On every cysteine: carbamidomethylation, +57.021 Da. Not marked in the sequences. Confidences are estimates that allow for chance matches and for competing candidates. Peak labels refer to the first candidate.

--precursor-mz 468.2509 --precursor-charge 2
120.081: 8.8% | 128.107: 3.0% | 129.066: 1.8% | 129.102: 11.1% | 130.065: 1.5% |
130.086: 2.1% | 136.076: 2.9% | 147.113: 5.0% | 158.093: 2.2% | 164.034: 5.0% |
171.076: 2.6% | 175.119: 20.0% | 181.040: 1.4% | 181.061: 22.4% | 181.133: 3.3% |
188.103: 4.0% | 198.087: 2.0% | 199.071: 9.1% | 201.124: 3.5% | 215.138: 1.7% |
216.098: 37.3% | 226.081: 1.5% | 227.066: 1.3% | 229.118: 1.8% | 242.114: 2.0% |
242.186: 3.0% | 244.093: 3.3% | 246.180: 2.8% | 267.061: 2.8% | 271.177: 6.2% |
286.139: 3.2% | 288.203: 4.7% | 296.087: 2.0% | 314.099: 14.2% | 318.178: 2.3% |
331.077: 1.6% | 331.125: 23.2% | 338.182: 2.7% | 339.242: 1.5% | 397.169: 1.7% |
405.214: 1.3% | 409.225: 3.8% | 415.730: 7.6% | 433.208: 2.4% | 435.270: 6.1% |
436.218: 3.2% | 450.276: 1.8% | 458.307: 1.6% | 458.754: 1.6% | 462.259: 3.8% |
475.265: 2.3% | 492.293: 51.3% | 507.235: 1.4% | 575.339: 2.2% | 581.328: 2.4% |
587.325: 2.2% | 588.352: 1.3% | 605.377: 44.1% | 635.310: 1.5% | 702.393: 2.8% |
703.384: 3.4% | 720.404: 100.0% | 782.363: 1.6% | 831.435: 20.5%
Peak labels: 175.12 -> y1 | 288.20 -> y2 | 435.27 -> y3 | 492.29 -> y4 | 605.38 -> y5 | 720.40 -> y6 | 216.10 -> b2 | 331.13 -> b3 | 158.09 -> y1-NH3 | 271.18 -> y2-NH3 | 475.27 -> y4-NH3 | 588.35 -> y5-NH3 | 702.39 -> y6-H2O | 703.38 -> y6-NH3 | 831.44 -> y7-NH3 | 415.73 -> y7-H2O++ | 198.09 -> b2-H2O | 199.07 -> b2-NH3 | 314.10 -> b3-NH3 | 188.10 -> a2 | 201.12 -> DL-CO internal | 229.12 -> DL internal | 244.09 -> QD internal | 286.14 -> DLG internal | 433.21 -> DLGF internal | 120.08 -> immonium F
Peptide: SQDLGFIR (prob. 0.99)
Modified residues: none
Molecular formula: C41H66N12O13
Precursor mass error: +0.0 ppm
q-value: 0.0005
From protein: MACPF domain-containing protein (A0A8C4EN75)
Residues whose order the peaks leave open: S1-Q2

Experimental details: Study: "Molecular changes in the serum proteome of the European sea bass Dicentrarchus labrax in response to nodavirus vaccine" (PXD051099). The sample analysed here came from Dicentrarchus labrax. Conditions of this sample: material: blood serum. Enzyme used for proteolysis: trypsin. What were the spectra measured on? Orbitrap Exploris 480.